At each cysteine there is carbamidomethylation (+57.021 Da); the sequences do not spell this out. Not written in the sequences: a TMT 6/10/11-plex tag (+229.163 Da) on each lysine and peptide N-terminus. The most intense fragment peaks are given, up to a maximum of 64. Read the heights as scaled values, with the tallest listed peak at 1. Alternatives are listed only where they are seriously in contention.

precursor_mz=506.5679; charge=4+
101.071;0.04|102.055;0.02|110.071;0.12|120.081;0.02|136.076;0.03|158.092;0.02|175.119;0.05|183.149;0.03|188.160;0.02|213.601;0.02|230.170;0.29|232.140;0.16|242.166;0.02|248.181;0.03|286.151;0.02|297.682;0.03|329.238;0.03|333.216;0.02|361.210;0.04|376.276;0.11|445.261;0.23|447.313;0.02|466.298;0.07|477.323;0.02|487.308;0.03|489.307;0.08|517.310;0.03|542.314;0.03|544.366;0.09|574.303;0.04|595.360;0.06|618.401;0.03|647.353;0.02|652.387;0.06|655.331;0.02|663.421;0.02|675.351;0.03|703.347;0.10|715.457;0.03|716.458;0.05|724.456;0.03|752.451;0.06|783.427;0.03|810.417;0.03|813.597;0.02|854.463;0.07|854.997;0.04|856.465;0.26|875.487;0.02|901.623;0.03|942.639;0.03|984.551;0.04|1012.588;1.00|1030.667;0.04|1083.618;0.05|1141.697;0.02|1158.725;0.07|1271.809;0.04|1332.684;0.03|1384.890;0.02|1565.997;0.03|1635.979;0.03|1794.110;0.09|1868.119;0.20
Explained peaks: 101.071 -> immonium Q, 102.055 -> immonium E, 230.170 -> whole tag, 376.276 -> y1, 445.261 -> b2, 447.313 -> y2, 542.314 -> b3, 544.366 -> y3, 724.456 -> a5, 752.451 -> b5, 901.623 -> y4, 1030.667 -> y5, 1141.697 -> y6-NH3, 1158.725 -> y6, 1271.809 -> y7, 1384.890 -> y8
Candidates, best first:
- TNPPLIQEKPAK (confidence 99%)
Elemental formula: C84[13C]12H162N19[15N]3O24; Calculated monoisotopic mass: 2022.2446 Da; Matched intensity: 26%; Bond coverage: 10 of 11; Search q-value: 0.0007; Protein match: Eukaryotic translation initiation factor 4 gamma 2 (EIF4G2, P78344); Species: Homo sapiens; Residues whose order the peaks leave open: T1-N2

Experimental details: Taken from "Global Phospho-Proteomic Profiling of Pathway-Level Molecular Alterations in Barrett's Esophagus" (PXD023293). The sample is from Homo sapiens. The enzyme used for digestion was trypsin. Source instrument: Q Exactive HF-X. Fragment peaks have been charge-reduced to 1+ wherever their charge could be determined.